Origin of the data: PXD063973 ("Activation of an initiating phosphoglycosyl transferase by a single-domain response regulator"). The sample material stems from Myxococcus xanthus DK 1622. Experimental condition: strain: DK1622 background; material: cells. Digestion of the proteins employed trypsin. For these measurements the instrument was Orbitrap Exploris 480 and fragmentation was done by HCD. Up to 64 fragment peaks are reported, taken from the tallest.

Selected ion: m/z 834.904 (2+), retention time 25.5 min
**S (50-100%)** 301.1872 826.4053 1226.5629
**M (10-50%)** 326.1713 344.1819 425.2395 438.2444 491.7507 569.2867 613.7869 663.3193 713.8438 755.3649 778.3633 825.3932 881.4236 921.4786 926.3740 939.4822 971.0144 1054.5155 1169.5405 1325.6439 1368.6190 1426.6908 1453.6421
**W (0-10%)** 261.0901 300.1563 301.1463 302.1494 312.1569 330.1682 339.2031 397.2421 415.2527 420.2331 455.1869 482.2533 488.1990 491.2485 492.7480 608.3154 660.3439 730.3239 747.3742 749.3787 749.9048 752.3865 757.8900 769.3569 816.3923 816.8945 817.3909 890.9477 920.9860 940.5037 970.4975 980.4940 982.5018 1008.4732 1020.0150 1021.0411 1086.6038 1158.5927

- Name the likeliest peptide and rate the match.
  IETVGDDIAWMHPGK
Match confidence: 0.99

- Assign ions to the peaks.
  300.16 is internal DIA; 301.19 is y3; 312.16 is internal ETV-H2O; 326.17 is b3-H2O; 330.17 is internal ETV; 344.18 is b3; 420.23 is y4-H2O; 425.24 is b4-H2O; 438.24 is y4; 455.19 is internal WMH; 569.29 is y5; 613.79 is y11++; 663.32 is y12++; 713.84 is y13++; 730.32 is b7; 755.36 is y6; 769.36 is y14-H2O++; 778.36 is y14++; 825.39 is b8-H2O; 826.41 is y7; 939.48 is y8; 1054.52 is y9; 1169.54 is y10; 1226.56 is y11; 1325.64 is y12; 1368.62 is b12; 1426.69 is y13

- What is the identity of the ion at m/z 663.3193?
  The identity of the m/z 663.3193 peak is y12++: the last 12 residues (VGDDIAWMHPGK), charge 2+.

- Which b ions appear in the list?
  b3, b7 and b12.

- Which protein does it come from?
  Phosphoenolpyruvate carboxykinase [GTP] (pckG, Q1DCV2), residues 282 to 296.